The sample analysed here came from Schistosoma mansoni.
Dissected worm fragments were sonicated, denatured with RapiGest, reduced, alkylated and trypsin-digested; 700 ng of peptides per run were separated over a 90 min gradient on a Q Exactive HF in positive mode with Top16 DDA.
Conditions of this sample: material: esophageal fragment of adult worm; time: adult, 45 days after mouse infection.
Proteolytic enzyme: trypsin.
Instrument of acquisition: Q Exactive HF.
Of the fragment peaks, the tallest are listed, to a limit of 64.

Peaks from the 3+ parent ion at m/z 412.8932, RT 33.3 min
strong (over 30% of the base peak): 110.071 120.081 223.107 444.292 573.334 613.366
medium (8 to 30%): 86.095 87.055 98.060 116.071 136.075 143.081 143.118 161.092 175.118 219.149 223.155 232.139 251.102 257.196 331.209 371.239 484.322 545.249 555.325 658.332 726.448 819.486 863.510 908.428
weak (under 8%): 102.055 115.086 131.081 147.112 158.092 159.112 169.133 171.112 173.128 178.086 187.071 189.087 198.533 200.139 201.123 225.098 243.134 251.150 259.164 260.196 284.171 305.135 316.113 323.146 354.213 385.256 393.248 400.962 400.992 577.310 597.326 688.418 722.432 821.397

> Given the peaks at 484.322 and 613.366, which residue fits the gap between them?
Taking the difference yields 129.044, in agreement with glutamate (E), residue mass 129.043.

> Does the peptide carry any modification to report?
No modifications to list.

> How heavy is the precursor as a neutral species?
1235.658 Da, calculated as (m/z − 1.00728) × 3.

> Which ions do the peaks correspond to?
{"y1 +R": 175.12, "y3 +PV": 371.24, "y4 +I": 484.32, "y5 +E": 613.37, "y6 +I": 726.45, "y7 +H": 863.51, "b2 +ST": 189.09, "y1-NH3": 158.09, "y3-NH3": 354.21, "a2": 161.09, "internal-GQH": 323.15, "L/I immonium": 86.10, "E immonium": 102.06, "H immonium": 110.07}

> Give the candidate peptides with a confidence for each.
STGQHIEIPVR 0.99
Another precursor seems to contribute: ASGLSYITC(+57.02)HK [z=3] - y1 147.11, y2 284.17, y4 545.25, y5 658.33, y6 821.40, y7 908.43